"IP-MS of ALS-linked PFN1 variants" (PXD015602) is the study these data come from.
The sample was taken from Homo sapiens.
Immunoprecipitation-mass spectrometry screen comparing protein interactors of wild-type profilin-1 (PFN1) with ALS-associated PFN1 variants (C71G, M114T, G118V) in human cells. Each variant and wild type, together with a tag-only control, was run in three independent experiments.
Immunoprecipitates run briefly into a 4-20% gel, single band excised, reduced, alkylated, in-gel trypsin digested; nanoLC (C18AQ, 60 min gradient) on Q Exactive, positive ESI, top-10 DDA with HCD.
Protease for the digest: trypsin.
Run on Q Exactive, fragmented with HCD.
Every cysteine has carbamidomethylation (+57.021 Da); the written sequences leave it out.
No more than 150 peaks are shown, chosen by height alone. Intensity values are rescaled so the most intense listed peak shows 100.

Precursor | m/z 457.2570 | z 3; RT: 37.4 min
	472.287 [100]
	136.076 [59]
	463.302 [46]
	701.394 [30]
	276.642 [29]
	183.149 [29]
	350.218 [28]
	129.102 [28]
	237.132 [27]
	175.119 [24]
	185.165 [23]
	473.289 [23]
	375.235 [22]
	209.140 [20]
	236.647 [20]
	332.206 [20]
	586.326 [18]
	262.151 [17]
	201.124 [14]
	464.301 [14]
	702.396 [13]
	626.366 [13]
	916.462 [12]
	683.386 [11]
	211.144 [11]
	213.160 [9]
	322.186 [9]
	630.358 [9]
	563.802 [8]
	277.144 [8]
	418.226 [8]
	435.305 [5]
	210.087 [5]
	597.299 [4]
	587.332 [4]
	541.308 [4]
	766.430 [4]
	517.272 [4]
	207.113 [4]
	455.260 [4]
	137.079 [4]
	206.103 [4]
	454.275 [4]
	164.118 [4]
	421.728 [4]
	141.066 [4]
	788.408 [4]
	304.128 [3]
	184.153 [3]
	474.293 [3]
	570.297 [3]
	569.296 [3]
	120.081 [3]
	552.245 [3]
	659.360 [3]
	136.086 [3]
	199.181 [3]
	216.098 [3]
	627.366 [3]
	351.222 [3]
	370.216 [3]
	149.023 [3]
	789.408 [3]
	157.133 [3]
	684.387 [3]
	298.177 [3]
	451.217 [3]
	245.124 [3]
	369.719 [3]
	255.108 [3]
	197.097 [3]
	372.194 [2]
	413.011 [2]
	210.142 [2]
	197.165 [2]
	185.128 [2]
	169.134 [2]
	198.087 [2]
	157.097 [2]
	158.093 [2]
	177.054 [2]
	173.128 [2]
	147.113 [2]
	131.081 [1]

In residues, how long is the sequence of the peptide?
12 residues.

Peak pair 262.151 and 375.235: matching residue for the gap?
Gap 113.084: leucine or isoleucine (L/I), residue mass 113.084.

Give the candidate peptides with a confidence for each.
HVLLYGTNPLSR
Reliability: confident
Next best: nothing close

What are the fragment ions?
136.076 is immonium Y, 137.079 is immonium Y iso1, 158.093 is y1-NH3, 173.128 is LS-CO internal, 175.119 is y1, 183.149 is PL-CO internal, 184.153 is PL-CO internal iso1, 185.165 is VL-CO internal, 198.087 is TN-H2O internal, 201.124 is LS internal, 209.140 is a2, 210.142 is a2 iso1, 211.144 is PL internal, 213.160 is VL internal, 216.098 is TN internal, 236.647 is y4++, 237.132 is b2, 245.124 is y2-NH3, 262.151 is y2, 298.177 is PLS internal, 332.206 is b3-H2O, 350.218 is b3, 351.222 is b3 iso1, 375.235 is y3, 435.305 is a4, 454.275 is y4-H2O, 455.260 is y4-NH3, 463.302 is b4, 464.301 is b4 iso1, 472.287 is y4, 473.289 is y4 iso1, 474.293 is y4 iso2, 586.326 is y5, 587.332 is y5 iso1, 626.366 is b5, 627.366 is b5 iso1, 683.386 is b6, 684.387 is b6 iso1, 766.430 is b7-H2O

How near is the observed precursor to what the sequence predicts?
Using the theoretical m/z of 457.2577, one obtains an error of -1.6 ppm.